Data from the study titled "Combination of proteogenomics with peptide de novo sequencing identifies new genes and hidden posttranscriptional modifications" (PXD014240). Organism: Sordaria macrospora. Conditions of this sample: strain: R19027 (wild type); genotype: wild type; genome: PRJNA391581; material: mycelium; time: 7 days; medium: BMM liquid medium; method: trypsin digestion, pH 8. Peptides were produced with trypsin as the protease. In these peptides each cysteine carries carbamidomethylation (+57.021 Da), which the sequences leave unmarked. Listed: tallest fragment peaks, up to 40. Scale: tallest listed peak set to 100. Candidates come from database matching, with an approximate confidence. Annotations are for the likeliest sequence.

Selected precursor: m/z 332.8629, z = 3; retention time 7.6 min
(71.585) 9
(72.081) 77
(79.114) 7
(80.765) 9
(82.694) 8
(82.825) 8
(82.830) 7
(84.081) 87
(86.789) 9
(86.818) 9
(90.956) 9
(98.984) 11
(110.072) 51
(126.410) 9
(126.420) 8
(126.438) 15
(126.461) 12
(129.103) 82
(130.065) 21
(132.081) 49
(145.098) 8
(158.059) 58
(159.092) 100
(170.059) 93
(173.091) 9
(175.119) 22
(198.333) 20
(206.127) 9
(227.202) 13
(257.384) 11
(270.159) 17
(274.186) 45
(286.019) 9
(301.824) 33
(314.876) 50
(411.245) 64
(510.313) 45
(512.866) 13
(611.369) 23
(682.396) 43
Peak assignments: 175.119 [y1]; 274.186 [y2]; 411.245 [y3]; 206.127 [y3^2+]; 510.313 [y4]; 682.396 [y6]; 145.098 [internal AT-28]; 173.091 [internal AT]; 72.081 [V immonium]; 84.081 [K-17 immonium]; 110.072 [H immonium]; 159.092 [W immonium]
Possible identities:
* WKATVHVR [confident, 99%]
Molecular formula: C46H73N15O10 | Monoisotopic mass: 995.5665 Da | Error: +0.4 ppm | Intensity explained: 47% | Protein: RRM domain-containing protein (SMACR_06729, A0A8S8ZQ38) | Neutral mass: 995.567 Da | Stretches of unproven order: W1-K2, A3-T4